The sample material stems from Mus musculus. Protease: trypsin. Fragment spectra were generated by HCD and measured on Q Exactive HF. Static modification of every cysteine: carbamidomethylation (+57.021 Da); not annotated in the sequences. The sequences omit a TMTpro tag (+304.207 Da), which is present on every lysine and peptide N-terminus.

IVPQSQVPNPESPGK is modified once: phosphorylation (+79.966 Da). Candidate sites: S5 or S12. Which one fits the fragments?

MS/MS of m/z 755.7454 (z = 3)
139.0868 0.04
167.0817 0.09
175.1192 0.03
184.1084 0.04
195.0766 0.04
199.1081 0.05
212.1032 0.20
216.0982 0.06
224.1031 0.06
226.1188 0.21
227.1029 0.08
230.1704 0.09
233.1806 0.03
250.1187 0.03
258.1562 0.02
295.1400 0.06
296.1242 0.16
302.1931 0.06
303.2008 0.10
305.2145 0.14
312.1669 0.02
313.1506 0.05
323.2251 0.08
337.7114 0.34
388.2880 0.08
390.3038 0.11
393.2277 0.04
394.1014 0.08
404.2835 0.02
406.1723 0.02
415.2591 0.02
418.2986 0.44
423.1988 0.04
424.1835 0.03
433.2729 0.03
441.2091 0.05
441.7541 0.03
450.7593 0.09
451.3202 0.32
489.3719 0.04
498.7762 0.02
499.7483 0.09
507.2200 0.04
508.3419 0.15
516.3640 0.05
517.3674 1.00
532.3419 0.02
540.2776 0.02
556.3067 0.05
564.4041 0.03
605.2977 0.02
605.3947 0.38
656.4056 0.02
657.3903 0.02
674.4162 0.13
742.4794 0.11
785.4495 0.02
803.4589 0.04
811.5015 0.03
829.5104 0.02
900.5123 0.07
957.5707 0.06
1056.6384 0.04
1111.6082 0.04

The answer is S12, corresponding to IVPQSQVPNPES(ph)PGK. S12, not S5, is consistent with y6^2 at 499.7483, b6 at 957.5707 and b7 at 1056.6384.

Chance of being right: 99%
Ion assignments: 184.1084 [internal PN-CO], 199.1081 [internal PE-CO], 212.1032 [internal PN], 216.0982 [internal QS], 226.1188 [internal PQ], 227.1029 [internal PE], 295.1400 [internal PQS-H2O], 303.2008 [y3^2], 305.2145 [whole tag], 313.1506 [internal PQS], 337.7114 [y4-H3PO4^2], 390.3038 [a1], 394.1014 [internal PES(ph)], 418.2986 [b1], 441.2091 [internal PQSQ], 450.7593 [y6-H3PO4^2], 451.3202 [y1], 489.3719 [a2], 499.7483 [y6^2], 508.3419 [y2], 517.3674 [b2], 540.2776 [internal PQSQV], 556.3067 [y8-H3PO4^2], 605.2977 [y8^2], 605.3947 [y3], 674.4162 [y4-H3PO4], 742.4794 [b4], 803.4589 [y5-H3PO4], 811.5015 [b5-H2O], 829.5104 [b5], 900.5123 [y6-H3PO4], 957.5707 [b6], 1056.6384 [b7], 1111.6082 [y8-H3PO4]